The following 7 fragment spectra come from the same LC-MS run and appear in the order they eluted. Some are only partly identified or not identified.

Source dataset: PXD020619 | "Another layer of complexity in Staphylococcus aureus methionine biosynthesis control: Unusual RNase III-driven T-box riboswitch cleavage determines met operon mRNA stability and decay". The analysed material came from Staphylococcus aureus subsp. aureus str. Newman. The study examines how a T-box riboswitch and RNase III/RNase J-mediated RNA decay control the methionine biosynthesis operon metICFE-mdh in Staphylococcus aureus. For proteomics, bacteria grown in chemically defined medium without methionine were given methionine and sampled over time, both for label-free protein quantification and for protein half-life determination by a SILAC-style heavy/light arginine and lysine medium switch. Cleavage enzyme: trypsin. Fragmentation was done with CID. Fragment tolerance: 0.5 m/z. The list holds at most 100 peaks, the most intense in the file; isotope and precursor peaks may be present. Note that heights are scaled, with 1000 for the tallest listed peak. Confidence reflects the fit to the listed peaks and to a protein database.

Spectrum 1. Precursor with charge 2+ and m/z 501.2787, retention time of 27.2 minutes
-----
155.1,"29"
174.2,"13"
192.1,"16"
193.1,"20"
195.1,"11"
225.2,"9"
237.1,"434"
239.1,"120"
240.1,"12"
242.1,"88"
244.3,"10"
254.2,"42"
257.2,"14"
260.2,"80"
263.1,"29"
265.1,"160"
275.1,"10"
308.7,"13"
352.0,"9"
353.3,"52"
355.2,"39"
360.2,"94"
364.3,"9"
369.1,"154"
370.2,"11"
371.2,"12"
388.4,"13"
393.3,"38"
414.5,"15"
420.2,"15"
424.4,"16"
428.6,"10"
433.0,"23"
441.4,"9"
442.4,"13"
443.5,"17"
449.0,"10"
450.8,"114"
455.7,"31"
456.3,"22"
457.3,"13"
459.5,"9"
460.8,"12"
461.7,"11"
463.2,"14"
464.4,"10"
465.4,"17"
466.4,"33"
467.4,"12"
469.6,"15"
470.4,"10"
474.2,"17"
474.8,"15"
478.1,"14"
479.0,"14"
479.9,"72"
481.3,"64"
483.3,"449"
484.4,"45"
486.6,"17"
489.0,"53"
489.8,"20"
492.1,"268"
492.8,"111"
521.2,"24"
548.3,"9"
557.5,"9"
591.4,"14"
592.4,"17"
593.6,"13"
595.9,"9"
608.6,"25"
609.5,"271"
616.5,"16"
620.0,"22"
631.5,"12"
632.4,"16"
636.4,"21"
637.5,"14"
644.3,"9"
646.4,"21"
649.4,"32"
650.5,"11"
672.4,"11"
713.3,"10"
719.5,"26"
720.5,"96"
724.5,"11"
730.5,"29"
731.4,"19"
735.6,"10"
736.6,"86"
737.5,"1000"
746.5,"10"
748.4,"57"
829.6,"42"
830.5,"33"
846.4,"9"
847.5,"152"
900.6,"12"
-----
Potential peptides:
1. TYQQQVVK[+8.0142] 99%
Precursor mass error: -0.4 ppm
Cleavages seen: 7 of 7
Fragment matches:
- y1, 155.1
- y2, 254.2
- y3, 353.3
- y4, 481.3
- y5, 609.5
- y6, 737.5
- y6 2+, 369.1
- y7 2+, 450.8
- b2, 265.1
- b3, 393.3
- b4, 521.2
- b5, 649.4
- b6, 748.4
- b7, 847.5
- y6-H2O, 719.5
- y6-NH3, 720.5
- b6-H2O, 730.5
- b7-H2O, 829.6
- a2, 237.1
- parent-H2O 2+, 492.1
- b5 M+1, 650.5

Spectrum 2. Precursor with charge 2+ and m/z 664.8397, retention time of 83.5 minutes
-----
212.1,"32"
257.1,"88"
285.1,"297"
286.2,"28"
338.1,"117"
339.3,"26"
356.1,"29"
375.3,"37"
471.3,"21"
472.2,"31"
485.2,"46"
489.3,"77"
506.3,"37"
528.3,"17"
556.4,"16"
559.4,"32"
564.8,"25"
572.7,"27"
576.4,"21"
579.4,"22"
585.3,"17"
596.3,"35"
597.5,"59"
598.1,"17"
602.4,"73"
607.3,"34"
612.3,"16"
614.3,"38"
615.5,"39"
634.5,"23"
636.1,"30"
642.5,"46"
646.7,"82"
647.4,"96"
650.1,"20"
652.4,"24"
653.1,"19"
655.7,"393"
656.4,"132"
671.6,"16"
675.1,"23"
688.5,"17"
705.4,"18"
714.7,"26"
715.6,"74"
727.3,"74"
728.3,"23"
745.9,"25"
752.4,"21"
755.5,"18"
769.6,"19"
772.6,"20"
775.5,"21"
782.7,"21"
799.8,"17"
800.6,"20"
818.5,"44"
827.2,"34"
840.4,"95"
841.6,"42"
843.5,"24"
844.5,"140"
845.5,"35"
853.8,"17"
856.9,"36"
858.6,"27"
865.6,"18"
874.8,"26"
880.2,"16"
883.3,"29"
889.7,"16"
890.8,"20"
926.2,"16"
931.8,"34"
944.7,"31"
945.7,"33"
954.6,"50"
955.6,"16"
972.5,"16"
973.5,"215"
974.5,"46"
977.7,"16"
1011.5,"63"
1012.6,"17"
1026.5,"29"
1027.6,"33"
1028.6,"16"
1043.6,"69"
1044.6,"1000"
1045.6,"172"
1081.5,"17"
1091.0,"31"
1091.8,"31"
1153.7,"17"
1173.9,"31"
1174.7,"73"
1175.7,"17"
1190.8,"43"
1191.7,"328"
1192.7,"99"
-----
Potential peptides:
1. HFAEELLNGYK[+8.0142] 99%
Precursor mass error: -0.3 ppm
Cleavages seen: 9 of 10
Fragment matches:
- y3, 375.3
- y4, 489.3
- y5, 602.4
- y7, 844.5
- y8, 973.5
- y9, 1044.6
- y10, 1191.7
- b2, 285.1
- b3, 356.1
- b4, 485.2
- b5, 614.3
- b7, 840.4
- b8, 954.6
- b9, 1011.5
- y4-H2O, 471.3
- y4-NH3, 472.2
- y9-H2O, 1026.5
- y9-NH3, 1027.6
- b3-H2O, 338.1
- a2, 257.1
- parent-H2O 2+, 655.7
- b7 M+1, 841.6
- y7 M+1, 845.5
- y8 M+1, 974.5
- b9 M+1, 1012.6
- y9-NH3 M+1, 1028.6
- y9 M+1, 1045.6
- y10 M+1, 1192.7

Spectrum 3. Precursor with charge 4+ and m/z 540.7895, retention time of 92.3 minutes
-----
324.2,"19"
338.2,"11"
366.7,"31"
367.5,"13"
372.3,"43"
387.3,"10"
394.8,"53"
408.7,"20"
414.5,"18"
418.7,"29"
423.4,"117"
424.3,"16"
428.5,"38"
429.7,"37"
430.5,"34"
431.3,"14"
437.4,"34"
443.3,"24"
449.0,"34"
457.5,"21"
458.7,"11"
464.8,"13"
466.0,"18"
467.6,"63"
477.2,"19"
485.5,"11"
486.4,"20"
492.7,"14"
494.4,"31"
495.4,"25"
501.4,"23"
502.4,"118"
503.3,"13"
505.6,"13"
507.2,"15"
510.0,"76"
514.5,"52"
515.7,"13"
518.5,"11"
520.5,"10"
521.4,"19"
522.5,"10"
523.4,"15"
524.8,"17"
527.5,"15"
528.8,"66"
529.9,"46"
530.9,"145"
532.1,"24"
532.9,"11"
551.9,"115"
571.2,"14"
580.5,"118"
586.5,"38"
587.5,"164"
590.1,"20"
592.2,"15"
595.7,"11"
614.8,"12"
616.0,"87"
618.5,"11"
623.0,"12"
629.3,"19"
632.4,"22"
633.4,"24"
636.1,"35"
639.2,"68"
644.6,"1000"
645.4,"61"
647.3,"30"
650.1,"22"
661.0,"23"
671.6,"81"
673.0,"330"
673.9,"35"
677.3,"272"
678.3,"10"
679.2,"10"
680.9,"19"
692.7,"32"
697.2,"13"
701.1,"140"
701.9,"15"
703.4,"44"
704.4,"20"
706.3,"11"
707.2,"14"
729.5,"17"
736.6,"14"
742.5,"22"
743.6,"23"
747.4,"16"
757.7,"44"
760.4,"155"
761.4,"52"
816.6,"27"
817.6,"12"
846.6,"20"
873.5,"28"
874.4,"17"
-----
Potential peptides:
1. [+57.0215]-MNKTDLINAVAEQADLTKK 70%
Fragment matches:
- y9 2+, 502.4
- y10 2+, 551.9
- y11 2+, 587.5
- y12 2+, 644.6
- y13 2+, 701.1
- b5, 647.3
- b6, 760.4
- b7, 873.5
- b6 M+1, 761.4
- b7 M+1, 874.4

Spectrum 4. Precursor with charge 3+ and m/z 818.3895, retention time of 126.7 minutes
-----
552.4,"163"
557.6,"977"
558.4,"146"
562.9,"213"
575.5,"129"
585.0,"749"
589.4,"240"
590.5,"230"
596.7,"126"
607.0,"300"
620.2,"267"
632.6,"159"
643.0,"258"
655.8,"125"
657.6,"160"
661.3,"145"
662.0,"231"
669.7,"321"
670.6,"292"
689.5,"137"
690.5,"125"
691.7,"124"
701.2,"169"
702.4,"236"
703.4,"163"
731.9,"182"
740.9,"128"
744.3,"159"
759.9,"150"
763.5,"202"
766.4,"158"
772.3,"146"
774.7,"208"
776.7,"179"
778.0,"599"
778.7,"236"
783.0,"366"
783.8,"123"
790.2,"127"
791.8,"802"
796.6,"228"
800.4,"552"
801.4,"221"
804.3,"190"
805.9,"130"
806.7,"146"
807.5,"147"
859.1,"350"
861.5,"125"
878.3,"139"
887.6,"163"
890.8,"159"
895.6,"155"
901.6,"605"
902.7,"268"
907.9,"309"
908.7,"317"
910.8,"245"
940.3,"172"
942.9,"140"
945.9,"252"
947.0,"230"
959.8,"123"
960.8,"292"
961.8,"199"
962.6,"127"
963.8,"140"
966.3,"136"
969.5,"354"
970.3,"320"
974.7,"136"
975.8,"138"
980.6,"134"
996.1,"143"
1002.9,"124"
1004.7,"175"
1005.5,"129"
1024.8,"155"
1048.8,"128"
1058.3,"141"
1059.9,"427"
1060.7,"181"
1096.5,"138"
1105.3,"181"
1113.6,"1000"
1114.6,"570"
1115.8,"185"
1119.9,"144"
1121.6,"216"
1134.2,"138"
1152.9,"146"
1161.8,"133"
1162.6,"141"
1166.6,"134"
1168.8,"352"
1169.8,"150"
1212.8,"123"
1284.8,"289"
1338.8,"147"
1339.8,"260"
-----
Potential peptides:
1. YIQQVMDENYPGISFDTIYR via the M+1 peak 45%
Fragment matches:
- y4, 552.4
- y7, 901.6
- y10, 1168.8
- y10 2+, 585.0
- y16 2+, 960.8
- y17 2+, 1024.8
- b5, 632.6
- b6, 763.5
- b9, 1121.6
- b10, 1284.8
- b10 2+, 643.0
- b13 2+, 776.7
- b18 2+, 1058.3
- y7 M+1, 902.7
- y10 M+1, 1169.8

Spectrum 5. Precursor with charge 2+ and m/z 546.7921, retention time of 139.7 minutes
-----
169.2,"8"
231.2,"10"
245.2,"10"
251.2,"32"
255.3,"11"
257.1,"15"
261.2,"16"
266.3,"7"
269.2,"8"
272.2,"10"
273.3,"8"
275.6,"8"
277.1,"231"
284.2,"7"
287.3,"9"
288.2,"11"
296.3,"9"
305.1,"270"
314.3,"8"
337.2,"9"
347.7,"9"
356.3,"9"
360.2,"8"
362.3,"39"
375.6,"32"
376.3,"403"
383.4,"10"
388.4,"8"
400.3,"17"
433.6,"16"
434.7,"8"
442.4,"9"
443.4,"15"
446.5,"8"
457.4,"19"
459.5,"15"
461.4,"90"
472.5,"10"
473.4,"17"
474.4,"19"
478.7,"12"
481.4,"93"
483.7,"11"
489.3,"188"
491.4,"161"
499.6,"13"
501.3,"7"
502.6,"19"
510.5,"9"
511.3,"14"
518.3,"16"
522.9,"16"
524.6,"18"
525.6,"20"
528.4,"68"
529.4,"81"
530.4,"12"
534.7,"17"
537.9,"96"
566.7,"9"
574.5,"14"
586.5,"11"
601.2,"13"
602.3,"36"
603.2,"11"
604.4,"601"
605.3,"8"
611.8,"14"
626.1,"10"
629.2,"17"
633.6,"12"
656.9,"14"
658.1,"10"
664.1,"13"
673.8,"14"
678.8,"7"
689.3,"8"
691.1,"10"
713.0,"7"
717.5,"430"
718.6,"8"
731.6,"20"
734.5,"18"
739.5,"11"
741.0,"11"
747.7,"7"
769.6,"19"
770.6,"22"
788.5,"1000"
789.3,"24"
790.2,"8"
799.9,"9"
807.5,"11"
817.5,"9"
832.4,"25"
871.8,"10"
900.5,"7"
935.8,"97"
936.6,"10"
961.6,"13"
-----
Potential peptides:
1. [+26.0157]-MFAIIETGGK 65%
Fragment matches:
- y4, 362.3
- y5, 491.4
- y6, 604.4
- y7, 717.5
- y8, 788.5
- y9, 935.8
- b2, 305.1
- b3, 376.3
- b4, 489.3
- b5, 602.3
- b7, 832.4
- y8-H2O, 770.6
- a2, 277.1
- a4, 461.4
- parent-H2O 2+, 537.9
- b5 M+1, 603.2
- y6 M+1, 605.3
- y7 M+1, 718.6
- y8 M+1, 789.3
- y9 M+1, 936.6

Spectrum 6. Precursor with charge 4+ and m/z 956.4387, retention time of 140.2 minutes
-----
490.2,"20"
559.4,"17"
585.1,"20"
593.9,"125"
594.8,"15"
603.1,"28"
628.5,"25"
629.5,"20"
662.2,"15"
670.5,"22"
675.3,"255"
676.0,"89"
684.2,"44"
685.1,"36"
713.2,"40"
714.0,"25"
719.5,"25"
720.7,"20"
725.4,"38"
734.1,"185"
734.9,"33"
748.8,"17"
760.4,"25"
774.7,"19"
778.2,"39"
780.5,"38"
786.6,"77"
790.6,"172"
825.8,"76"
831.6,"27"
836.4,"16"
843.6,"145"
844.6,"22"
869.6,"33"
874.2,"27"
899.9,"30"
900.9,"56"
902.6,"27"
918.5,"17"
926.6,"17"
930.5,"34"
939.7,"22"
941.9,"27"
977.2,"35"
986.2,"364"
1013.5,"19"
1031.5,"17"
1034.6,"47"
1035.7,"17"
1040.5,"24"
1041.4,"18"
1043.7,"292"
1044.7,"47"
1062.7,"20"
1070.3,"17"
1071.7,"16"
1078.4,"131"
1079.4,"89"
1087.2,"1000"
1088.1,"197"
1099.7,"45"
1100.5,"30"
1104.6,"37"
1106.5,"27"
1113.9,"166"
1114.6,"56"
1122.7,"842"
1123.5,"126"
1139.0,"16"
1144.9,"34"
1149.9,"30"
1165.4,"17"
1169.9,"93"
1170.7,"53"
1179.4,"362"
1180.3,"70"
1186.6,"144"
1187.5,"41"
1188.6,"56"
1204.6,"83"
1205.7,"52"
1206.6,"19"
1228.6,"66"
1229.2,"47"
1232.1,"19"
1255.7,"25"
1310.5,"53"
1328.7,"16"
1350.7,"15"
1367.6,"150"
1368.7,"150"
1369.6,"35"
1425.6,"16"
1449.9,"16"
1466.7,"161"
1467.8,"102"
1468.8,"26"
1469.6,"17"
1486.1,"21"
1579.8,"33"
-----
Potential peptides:
1. [+26.0157]-EGYNVVDHYTYVLASDGDLMEGISHEAASFAGHNK 85%
Precursor mass error: -0.3 ppm
Cleavages seen: 14 of 34
Fragment matches:
- y7, 760.4
- y8, 831.6
- y9, 902.6
- y12, 1255.7
- y13, 1368.7
- y16 2+, 843.6
- y17 2+, 899.9
- y19 2+, 986.2
- y20 2+, 1043.7
- y21 2+, 1087.2
- y22 2+, 1122.7
- y23 2+, 1179.4
- b10, 1204.6
- b11, 1367.6
- b12, 1466.7
- b12 2+, 734.1
- b13, 1579.8
- b13 2+, 790.6
- b10-H2O, 1186.6
- y22-H2O 2+ or y22-NH3 2+, 1113.9
- b10 M+1, 1205.7
- y13 M+1, 1369.6
- b12 M+1, 1467.8

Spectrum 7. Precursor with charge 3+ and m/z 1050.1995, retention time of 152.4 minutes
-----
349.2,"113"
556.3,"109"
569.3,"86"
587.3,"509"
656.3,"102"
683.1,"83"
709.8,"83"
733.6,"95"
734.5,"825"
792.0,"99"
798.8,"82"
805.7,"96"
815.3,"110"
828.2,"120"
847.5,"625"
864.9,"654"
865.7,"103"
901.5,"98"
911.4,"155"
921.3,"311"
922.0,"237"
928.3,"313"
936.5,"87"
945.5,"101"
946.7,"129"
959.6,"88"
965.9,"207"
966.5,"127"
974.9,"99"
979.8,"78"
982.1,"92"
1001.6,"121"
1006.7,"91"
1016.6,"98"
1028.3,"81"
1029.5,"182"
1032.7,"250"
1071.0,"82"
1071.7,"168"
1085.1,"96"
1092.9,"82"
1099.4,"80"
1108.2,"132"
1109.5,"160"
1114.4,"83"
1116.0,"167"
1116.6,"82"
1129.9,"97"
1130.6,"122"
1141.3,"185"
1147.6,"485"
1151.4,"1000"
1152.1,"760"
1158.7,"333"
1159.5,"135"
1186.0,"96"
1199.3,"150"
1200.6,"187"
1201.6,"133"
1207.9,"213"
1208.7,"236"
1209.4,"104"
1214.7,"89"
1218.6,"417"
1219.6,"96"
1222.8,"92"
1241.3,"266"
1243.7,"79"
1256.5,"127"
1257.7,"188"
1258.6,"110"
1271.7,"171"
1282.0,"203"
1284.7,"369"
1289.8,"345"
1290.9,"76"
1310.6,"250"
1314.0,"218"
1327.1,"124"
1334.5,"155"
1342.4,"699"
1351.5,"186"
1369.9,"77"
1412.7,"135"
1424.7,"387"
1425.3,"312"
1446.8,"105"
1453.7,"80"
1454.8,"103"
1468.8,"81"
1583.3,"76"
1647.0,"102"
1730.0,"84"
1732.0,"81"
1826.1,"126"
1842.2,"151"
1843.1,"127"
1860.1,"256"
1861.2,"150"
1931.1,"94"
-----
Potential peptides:
1. [+57.0215]-GYAVGGGNVLNVVC[+57.0215]DLTIAADNAIFGQTGPK 50%
Fragment matches:
- y6, 587.3
- y7, 734.5
- y8, 847.5
- y10, 1032.7
- y11, 1147.6
- y12, 1218.6
- y13, 1289.8
- y17, 1732.0
- y18 2+, 946.7
- y27 2+, 1351.5
- b3, 349.2
- b8, 733.6
- b10, 945.5
- b12, 1158.7
- b13, 1257.7
- b18, 1860.1
- b19, 1931.1
- b19 2+, 966.5
- b20 2+, 1001.6
- b22 2+, 1116.0
- b23 2+, 1151.4
- b25 2+, 1282.0
- b26 2+, 1310.6
- b28 2+, 1424.7
- b29 2+, 1453.7
- y9-NH3, 901.5
- y13-H2O, 1271.7
- y27-H2O 2+, 1342.4
- b17-H2O 2+, 864.9
- b24-H2O 2+, 1199.3
- y11-NH3 or a12, 1130.6
- y12 M+1, 1219.6
- b13 M+1, 1258.6
- y13 M+1, 1290.9
- b18 M+1, 1861.2